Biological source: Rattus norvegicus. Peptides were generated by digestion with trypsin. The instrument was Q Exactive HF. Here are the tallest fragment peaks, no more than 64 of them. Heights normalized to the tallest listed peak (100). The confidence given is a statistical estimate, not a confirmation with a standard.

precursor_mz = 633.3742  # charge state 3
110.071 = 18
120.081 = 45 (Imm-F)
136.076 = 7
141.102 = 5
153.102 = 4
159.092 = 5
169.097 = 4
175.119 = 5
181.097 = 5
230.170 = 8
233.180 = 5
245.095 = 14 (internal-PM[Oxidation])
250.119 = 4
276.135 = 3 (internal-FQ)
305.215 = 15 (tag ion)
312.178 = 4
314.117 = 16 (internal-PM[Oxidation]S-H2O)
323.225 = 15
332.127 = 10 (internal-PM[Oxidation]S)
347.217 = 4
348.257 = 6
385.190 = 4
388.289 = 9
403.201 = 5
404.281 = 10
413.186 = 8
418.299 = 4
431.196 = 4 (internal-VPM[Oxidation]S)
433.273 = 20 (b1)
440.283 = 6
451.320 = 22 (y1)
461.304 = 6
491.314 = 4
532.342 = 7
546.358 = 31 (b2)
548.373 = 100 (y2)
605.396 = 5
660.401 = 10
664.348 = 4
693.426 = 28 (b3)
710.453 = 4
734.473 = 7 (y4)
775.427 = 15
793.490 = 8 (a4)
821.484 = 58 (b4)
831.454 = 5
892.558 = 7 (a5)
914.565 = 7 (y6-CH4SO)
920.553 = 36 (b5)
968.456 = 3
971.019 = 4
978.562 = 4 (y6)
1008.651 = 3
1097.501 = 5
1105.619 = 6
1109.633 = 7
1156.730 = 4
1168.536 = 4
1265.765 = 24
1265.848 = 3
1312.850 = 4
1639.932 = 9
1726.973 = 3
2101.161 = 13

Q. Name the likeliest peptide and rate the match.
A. [TMTpro]-QLFQVPM[Oxidation]SVPK[TMTpro] [confident, 99%]

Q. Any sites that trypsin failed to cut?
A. None were missed.